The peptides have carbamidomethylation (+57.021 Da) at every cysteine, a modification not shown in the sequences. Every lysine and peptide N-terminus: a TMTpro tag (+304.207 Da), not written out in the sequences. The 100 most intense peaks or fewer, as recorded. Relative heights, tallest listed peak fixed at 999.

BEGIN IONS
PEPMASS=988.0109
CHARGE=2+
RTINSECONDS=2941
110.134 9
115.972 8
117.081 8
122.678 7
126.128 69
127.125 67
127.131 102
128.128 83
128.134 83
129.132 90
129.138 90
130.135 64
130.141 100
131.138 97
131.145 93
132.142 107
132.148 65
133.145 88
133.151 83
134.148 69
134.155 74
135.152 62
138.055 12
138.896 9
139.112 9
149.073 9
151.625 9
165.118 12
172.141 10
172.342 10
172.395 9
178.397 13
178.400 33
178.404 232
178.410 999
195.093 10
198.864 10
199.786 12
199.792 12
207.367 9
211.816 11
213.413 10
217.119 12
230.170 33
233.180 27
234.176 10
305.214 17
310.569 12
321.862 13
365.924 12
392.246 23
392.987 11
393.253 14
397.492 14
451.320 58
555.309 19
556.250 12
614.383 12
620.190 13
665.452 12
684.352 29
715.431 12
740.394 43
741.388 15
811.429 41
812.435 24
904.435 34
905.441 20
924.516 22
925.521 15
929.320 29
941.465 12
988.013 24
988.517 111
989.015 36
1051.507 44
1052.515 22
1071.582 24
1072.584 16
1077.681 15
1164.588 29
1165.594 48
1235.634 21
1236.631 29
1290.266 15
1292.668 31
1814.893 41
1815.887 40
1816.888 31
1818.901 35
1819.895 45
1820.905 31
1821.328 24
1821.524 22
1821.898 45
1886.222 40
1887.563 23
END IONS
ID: SYEGYFLACEK (prob. 99%)
Elemental formula: C78[13C]14H137N15[15N]4O26S
Intensity explained: 46%
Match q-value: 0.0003
Protein match: Interleukin-18 (IL18, Q14116)
Location: 155-165
Precursor neutral mass: 1974.007 Da
Residues whose order the peaks leave open: G4-Y5, C9-E10
Fragment ions:
  126.128 reporter ion
  127.125 reporter ion
  127.131 reporter ion
  128.128 reporter ion
  128.134 reporter ion
  129.132 reporter ion
  129.138 reporter ion
  130.135 reporter ion
  130.141 reporter ion
  131.138 reporter ion
  131.145 reporter ion
  132.142 reporter ion
  132.148 reporter ion
  133.145 reporter ion
  133.151 reporter ion
  134.148 reporter ion
  134.155 reporter ion
  135.152 reporter ion
  305.214 intact tag
  392.246 b1
  451.320 y1
  555.309 b2
  684.352 b3
  740.394 y3
  811.429 y4
  812.435 y4 M+1
  904.435 b5
  905.441 b5 M+1
  924.516 y5
  925.521 y5 M+1
  988.013 prec++
  1051.507 b6
  1052.515 b6 M+1
  1071.582 y6
  1072.584 y6 M+1
  1164.588 b7
  1235.634 b8
  1236.631 b8 M+1

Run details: Biological source: Homo sapiens. Recorded for this sample: strain: HCT116; material: cell lysate; extract: soluble fraction after 48-58 °C heat gradient; multiplexed treatments: water control, O-acetyl-ADP-ribose, ADP-ribose, nicotinamide, NAD, AMP (1 mM each). The proteins underwent trypsin digestion. The mass spectrometer used was Orbitrap Fusion Lumos, with HCD as the fragmentation method.